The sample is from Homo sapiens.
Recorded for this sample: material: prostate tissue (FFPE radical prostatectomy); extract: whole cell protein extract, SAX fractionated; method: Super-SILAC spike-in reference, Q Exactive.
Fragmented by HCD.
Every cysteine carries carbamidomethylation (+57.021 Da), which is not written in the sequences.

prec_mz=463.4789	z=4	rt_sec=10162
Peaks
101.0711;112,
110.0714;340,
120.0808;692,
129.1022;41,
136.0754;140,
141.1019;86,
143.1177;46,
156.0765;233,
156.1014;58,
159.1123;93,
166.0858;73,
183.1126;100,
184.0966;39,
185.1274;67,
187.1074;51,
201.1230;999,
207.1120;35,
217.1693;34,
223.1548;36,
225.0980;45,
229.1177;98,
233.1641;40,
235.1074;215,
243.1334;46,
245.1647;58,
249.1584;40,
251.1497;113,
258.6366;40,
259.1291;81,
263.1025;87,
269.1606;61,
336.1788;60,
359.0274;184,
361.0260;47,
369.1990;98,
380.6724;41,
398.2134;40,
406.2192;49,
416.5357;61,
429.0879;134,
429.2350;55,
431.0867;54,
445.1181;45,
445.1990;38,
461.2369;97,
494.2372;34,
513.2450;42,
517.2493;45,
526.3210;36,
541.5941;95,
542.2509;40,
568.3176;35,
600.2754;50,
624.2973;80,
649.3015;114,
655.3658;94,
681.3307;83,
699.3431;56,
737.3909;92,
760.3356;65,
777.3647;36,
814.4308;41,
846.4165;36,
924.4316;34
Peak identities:
- 156.08: y1
- 269.16: y2
- 406.22: y3
- 136.08: y3+++
- 649.30: y5
- 777.36: y6
- 924.43: y7
- 624.30: y10++
- 416.54: y10+++
- 541.59: y13+++
- 229.12: b2
- 251.15: y2-H2O
- 517.25: y4-NH3
- 259.13: y4-NH3++
- 760.34: y6-NH3
- 380.67: y6-NH3++
- 201.12: a2
- 159.11: int(SV-CO)
- 187.11: int(SV)
- 225.10: int(HS)
- 235.11: int(DF-CO)
- 263.10: int(DF)
- 494.24: int(DQHL)
- 513.25: int(DFLH)
- 101.07: imm(Q)
- 110.07: imm(H)
- 120.08: imm(F)
Suggested sequence: DLDFLHSVFQDQHLH
Probability correct: 0.99
PTMs: none
Mass error: +6.3 ppm
Intensity explained: 64%
Backbone bonds with an ion: 8 of 14
Protein: Peripheral plasma membrane protein CASK (CASK, O14936)
Position in protein: 367-381
Taxon: Homo sapiens
Order taken from the database: D1-L2, D3-L5, H6-V8, D11-Q12